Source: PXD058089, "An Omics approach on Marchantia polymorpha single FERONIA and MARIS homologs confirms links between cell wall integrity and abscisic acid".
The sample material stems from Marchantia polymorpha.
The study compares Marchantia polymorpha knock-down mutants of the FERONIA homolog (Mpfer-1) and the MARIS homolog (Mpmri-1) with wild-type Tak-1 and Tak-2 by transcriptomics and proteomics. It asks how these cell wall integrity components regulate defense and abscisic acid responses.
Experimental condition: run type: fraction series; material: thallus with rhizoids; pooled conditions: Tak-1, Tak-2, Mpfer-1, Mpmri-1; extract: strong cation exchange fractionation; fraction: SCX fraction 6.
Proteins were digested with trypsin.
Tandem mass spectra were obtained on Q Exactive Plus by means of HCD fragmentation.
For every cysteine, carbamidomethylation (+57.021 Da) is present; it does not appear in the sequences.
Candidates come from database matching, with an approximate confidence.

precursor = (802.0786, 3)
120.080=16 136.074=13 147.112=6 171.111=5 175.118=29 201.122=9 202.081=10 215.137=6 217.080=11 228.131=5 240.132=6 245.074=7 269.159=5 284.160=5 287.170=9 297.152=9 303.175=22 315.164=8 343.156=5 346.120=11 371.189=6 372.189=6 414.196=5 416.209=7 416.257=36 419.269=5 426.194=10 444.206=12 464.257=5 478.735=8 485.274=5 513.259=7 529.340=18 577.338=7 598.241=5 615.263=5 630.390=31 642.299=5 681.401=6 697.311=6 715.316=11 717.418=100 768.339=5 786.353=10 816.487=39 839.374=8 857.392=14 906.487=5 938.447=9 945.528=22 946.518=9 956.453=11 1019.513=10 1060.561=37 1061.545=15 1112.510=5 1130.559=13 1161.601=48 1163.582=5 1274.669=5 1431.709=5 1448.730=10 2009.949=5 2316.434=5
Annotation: 175.118 -> y(1), 303.175 -> y(2), 416.257 -> y(3), 529.340 -> y(4), 630.390 -> y(5), 717.418 -> y(6), 816.487 -> y(7), 945.528 -> y(8), 1060.561 -> y(9), 1161.601 -> y(10), 202.081 -> b(3), 315.164 -> b(4), 444.206 -> b(5), 715.316 -> b(8), 786.353 -> b(9), 857.392 -> b(10), 956.453 -> b(11), 464.257 -> y(8)-H2O 2+, 1431.709 -> y(13)-NH3, 297.152 -> b(4)-H2O, 426.194 -> b(5)-H2O, 598.241 -> b(7)-H2O, 697.311 -> b(8)-H2O, 768.339 -> b(9)-H2O, 839.374 -> b(10)-H2O, 938.447 -> b(11)-H2O, 1112.510 -> b(13)-H2O, 287.170 -> a(4), 416.209 -> a(5), 171.111 -> int. VA, 201.122 -> int. SL, 215.137 -> int. LT, 217.080 -> int. TD, 228.131 -> int. GVA, 245.074 -> int. EN[Deamidated], 343.156 -> int. N[Deamidated]GVA, 346.120 -> int. TDE
Best hit: GGSLEN[Deamidated]GVAAVSSLTDEVSTLLQR - 75%
Precursor neutral mass: 2403.214 Da